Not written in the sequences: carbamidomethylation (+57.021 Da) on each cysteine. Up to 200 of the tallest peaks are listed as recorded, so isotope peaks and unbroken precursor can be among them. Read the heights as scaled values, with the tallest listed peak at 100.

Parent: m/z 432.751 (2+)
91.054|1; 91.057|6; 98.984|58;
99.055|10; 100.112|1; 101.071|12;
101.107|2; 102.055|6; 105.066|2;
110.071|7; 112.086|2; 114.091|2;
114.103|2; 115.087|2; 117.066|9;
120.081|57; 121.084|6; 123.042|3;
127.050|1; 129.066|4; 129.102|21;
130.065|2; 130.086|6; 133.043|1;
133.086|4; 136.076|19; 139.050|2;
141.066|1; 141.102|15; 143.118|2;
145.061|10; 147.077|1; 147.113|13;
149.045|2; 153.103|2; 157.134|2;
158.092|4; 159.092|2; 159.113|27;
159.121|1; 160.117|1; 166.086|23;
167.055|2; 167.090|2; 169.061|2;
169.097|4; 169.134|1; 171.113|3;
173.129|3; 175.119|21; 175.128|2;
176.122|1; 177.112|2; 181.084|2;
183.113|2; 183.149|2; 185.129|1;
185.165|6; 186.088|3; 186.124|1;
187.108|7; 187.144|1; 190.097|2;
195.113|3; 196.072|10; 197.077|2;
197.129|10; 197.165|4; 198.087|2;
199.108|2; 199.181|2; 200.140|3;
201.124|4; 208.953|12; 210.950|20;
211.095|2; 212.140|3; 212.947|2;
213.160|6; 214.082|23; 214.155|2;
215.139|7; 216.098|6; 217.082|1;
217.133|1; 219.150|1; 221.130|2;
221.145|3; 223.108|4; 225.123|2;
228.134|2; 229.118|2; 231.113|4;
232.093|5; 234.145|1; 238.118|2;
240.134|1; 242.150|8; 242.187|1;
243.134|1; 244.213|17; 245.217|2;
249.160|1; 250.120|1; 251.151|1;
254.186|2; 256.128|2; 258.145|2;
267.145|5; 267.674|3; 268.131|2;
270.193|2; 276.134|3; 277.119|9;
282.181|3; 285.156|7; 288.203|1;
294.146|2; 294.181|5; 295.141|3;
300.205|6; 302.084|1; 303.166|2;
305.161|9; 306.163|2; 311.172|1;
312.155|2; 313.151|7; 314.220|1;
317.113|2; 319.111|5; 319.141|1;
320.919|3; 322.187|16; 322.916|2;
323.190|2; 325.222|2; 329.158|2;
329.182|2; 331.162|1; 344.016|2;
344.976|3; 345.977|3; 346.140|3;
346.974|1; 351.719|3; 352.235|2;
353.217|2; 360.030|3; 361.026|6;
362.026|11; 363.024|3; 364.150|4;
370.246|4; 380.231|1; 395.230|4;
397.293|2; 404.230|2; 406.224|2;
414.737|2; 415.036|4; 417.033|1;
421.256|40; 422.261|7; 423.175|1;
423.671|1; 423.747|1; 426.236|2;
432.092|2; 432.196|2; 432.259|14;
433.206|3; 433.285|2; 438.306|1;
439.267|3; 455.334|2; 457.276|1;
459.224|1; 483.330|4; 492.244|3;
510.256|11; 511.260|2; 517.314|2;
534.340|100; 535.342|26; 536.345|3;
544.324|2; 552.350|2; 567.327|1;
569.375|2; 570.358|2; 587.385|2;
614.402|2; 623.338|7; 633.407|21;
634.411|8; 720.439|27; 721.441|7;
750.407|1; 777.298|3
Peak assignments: 175.119 = y1+ +R, 322.187 = y2+ +F, 421.256 = y3+ +V, 534.340 = y4+ +L, 267.674 = y4++, 633.407 = y5+ +V, 720.439 = y6+ +S, 145.061 = b2+ +GS, 232.093 = b3+ +S, 331.162 = b4+ +V, 158.092 = y1-NH3+, 305.161 = y2-NH3+, 404.230 = y3-NH3+, 517.314 = y4-NH3+, 351.719 = y6-H2O++, 127.050 = b2-H2O+, 214.082 = b3-H2O+, 313.151 = b4-H2O+, 426.236 = b5-H2O+, 117.066 = a2+, 303.166 = a4+, 423.747 = precursor-H2O++, 112.086 = R-NH3 immonium, 120.081 = F immonium, 121.084 = F immonium isotope, 176.122 = y1+ isotope, 306.163 = y2-NH3+ isotope, 323.190 = y2+ isotope, 422.261 = y3+ isotope, 535.342 = y4+ isotope, 536.345 = y4+ 2nd isotope, 634.411 = y5+ isotope, 721.441 = y6+ isotope
Matches:
1) GSSVLVFR [99%]
Mods: none
Formula: C39H65N11O11
Calculated monoisotopic mass: 863.4865 Da
Intensity explained: 38%
Species: Entamoeba histolytica

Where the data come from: Sample source (organism): Entamoeba histolytica HM-1:IMSS. Recorded for this sample: strain: HM-1:IMSS; material: trophozoites; genotype: HA-EhRacM overexpression; treatment: DSP crosslinking; medium: BIS medium; extract: anti-HA co-immunoprecipitation eluate. Protein cleavage by trypsin. Note that the instrument was Orbitrap Fusion Lumos.